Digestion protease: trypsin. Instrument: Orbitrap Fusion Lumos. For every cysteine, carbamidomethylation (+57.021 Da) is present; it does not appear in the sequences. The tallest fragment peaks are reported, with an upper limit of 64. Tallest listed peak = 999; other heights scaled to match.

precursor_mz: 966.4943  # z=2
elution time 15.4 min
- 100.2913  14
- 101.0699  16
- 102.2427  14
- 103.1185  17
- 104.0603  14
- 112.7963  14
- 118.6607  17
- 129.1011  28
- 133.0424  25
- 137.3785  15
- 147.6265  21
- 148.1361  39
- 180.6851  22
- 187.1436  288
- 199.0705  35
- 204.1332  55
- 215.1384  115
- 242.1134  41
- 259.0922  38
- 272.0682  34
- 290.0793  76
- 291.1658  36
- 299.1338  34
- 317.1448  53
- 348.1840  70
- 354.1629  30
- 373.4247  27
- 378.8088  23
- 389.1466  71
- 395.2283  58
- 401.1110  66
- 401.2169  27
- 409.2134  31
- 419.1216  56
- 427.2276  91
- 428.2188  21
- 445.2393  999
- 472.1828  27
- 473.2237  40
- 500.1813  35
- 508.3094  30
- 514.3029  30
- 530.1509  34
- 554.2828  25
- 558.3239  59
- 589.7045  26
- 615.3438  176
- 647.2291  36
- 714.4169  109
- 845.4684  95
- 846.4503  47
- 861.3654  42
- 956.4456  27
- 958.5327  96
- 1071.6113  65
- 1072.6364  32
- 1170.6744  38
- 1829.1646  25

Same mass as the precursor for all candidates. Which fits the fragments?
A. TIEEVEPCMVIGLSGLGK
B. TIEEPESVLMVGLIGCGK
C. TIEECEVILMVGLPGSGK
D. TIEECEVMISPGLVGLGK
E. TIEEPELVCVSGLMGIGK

Option C. Ion matches (b and y): 3 for A, 3 for B, 13 for C, 6 for D and 3 for E.

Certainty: 99%
Marked peaks:
- 129.1011: y1-H2O
- 133.0424: imm(C(cam))
- 187.1436: a2
- 204.1332: y2
- 215.1384: b2
- 242.1134: int. PGS
- 259.0922: int. EE
- 272.0682: int. EC-H2O
- 290.0793: int. EC
- 291.1658: y3
- 299.1338: int. PGSG
- 348.1840: y4
- 389.1466: int. CEV
- 401.1110: int. EEC-H2O
- 419.1216: int. EEC
- 427.2276: y5-H2O
- 428.2188: y5-NH3
- 445.2393: y5
- 473.2237: b4
- 558.3239: y6
- 615.3438: y7
- 714.4169: y8
- 861.3654: b7
- 956.4456: b8-H2O
- 958.5327: y10
- 1071.6113: y11
- 1170.6744: y12